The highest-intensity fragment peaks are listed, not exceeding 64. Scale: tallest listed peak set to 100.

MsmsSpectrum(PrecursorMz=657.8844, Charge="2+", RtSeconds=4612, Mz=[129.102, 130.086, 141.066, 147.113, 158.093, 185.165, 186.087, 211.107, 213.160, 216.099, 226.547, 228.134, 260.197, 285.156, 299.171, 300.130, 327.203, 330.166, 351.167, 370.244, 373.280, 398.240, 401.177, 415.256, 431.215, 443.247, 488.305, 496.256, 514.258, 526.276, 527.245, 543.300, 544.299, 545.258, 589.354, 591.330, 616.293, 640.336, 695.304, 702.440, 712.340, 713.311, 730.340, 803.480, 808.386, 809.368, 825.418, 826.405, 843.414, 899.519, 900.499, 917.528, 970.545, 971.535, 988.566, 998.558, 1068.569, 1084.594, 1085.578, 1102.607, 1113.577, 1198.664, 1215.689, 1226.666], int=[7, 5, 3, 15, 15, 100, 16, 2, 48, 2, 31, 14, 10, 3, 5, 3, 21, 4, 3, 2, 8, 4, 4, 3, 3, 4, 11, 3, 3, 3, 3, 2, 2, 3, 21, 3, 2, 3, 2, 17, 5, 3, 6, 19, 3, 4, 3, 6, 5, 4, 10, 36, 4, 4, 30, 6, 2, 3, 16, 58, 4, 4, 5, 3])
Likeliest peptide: VLNANTLTDIIK
Reliability: very strong
PTMs: none | Elemental formula: C58H103N15O19 | Theoretical neutral mass: 1313.7555 Da | Matched intensity: 81% | Bonds covered: 11 of 11 | Protein: ABC-type Fe3+-hydroxamate transport system, periplasmic component (Ferpe_0795, H9UBL8) | Position in protein: 124-135 | Organism: Fervidobacterium pennivorans
Assigned peaks: 129.102 = y1-H2O, 130.086 = y1-NH3, 147.113 = y1, 158.093 = int(NA-CO), 185.165 = a2, 186.087 = int(NA), 213.160 = b2, 216.099 = int(NT), 228.134 = int(LN), 260.197 = y2, 299.171 = int(LNA), 300.130 = int(NAN), 327.203 = b3, 330.166 = int(LTD), 370.244 = a4, 373.280 = y3, 398.240 = b4, 401.177 = int(NANT), 431.215 = int(TLTD), 443.247 = int(LTDI), 488.305 = y4, 543.300 = y10-NH3²⁺, 589.354 = y5, 702.440 = y6, 803.480 = y7, 899.519 = y8-H2O, 900.499 = y8-NH3, 917.528 = y8, 970.545 = y9-H2O, 971.535 = y9-NH3, 988.566 = y9, 1084.594 = y10-H2O, 1085.578 = y10-NH3, 1102.607 = y10, 1198.664 = y11-NH3, 1215.689 = y11

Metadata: Sample organism: Fervidobacterium pennivorans DSM 9078. Sample conditions: strain: DSM 9078; genome: CP003260. Protease used: trypsin. These spectra were measured on Orbitrap Exploris 480.